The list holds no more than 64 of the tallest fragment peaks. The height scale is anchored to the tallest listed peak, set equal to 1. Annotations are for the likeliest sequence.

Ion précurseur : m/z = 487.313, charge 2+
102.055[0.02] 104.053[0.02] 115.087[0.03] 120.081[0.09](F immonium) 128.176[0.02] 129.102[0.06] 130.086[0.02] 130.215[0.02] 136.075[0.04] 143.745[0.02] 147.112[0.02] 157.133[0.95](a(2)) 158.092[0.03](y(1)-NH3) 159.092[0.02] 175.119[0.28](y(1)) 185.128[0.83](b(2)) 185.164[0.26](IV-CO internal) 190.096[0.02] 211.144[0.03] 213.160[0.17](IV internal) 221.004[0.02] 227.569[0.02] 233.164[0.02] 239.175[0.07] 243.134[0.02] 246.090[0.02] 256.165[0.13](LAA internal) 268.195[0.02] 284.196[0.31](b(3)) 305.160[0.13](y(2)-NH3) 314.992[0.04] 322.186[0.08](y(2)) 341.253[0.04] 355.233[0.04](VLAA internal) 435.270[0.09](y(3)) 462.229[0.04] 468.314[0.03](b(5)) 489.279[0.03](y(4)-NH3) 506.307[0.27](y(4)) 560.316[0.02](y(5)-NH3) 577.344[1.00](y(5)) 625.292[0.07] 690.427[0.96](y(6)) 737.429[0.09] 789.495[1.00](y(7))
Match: AIVLAAIFR, 0.99
Modified residues: none
Elemental formula: C47H80N12O10
Intensity explained: 89%
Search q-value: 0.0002
Taxon: Homo sapiens
Order taken from the database: A1-I2

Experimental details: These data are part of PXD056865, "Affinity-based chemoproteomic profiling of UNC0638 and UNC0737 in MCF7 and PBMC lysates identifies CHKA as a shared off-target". Sample organism: Homo sapiens. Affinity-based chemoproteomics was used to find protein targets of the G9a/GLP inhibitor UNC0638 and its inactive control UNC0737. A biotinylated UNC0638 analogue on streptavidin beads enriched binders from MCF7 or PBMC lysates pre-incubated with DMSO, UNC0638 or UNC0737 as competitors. Recorded for this sample: strain: peripheral blood mononuclear cells; material: whole cell lysate; extract: affinity pull-down on immobilised UNC0965 (biotinylated UNC0638). The digest was prepared with trypsin. The instrument was Q Exactive. The peak lists were processed by MaxQuant, which moves fragments of known charge to their 1+ m/z.